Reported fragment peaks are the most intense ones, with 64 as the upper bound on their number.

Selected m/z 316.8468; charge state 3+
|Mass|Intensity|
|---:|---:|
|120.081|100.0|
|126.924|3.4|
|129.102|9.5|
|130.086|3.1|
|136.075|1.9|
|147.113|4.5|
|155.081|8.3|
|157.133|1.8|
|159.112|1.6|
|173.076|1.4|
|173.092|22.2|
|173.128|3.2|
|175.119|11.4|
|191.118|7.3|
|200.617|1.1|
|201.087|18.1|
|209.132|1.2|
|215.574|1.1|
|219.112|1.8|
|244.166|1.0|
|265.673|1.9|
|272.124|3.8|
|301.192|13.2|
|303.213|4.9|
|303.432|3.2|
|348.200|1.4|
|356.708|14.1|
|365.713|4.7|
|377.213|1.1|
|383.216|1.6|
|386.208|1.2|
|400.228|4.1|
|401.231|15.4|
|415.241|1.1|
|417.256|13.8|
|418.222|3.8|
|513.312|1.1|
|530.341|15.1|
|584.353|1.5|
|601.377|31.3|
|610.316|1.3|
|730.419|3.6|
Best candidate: FAEALNKR [99%]
Formula: C42H69N13O12
Theoretical neutral mass: 947.5189 Da
Error: -0.3 ppm
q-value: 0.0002
Order not fixed by the main ion series: none
What each peak is: [(120.081, "immonium F"), (173.092, "internal AE-CO"), (175.119, "y1"), (191.118, "a2"), (200.617, "y3-NH3++"), (201.087, "internal AE"), (209.132, "y3++"), (219.112, "b2"), (265.673, "y4++"), (272.124, "internal AEA"), (301.192, "y5++"), (303.213, "y2"), (356.708, "y6-H2O++"), (365.713, "y6++"), (400.228, "y3-NH3"), (401.231, "y7++"), (417.256, "y3"), (513.312, "y4-NH3"), (530.341, "y4"), (584.353, "y5-NH3"), (601.377, "y5"), (730.419, "y6")]

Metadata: Taxonomy: Stylophora pistillata. Enzymatic digestion was performed using trypsin. These are HCD spectra.